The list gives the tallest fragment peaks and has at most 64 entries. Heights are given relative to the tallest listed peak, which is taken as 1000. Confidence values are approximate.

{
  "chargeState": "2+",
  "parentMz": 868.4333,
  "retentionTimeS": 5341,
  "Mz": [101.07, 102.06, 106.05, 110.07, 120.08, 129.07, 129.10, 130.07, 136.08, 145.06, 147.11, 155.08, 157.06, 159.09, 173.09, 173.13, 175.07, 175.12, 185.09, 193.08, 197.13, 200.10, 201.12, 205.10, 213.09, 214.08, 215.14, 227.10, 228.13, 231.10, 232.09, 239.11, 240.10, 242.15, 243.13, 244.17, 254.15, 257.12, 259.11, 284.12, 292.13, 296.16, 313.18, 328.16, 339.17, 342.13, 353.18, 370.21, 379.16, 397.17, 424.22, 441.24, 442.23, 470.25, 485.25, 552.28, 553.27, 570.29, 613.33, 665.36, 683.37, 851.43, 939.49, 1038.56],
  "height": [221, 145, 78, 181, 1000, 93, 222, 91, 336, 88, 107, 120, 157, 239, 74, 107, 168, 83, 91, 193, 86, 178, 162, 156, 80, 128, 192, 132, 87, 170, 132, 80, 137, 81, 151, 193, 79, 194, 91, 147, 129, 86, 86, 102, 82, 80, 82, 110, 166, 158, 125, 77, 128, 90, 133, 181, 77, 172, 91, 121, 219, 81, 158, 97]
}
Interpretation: ELAQQIQQVATEFGSS
Est. probability: 0.99
Mass error: +5.5 ppm; Explained intensity: 61%; Backbone bonds with an ion: 9 of 15; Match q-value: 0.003; Specificity: one end was not made by the enzyme
Peak identities: immonium F (120.08), immonium Q (101.07), b6 (683.37), int. QQ (257.12), y2 (193.08), a2 (215.14), b5-H2O (552.28), int. AQ (200.10), b5 (570.29), int. TE (231.10), y2-H2O (175.07), y4-H2O (379.16), y4 (397.17), b8 (939.49), int. FG (205.10), b2 (243.13), a1 (102.06), y3-H2O (232.09), int. FGS (292.13), b4 (442.23), b4-H2O (424.22), b6-H2O (665.36), int. AT-H2O (155.08), int. QQI (370.21), int. AQQ (328.16), b9 (1038.56), int. GS (145.06), int. QV (228.13), int. LAQ (313.18), b3-H2O (296.16), int. QI (242.15), int. TE-H2O (213.09), y1 (106.05), int. LAQQ (441.24), b5-NH3 (553.27), int. AT (173.09)

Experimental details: organism=Drosophila melanogaster. The enzyme used for digestion was trypsin. For these measurements the instrument was Q Exactive and fragmentation was done by HCD.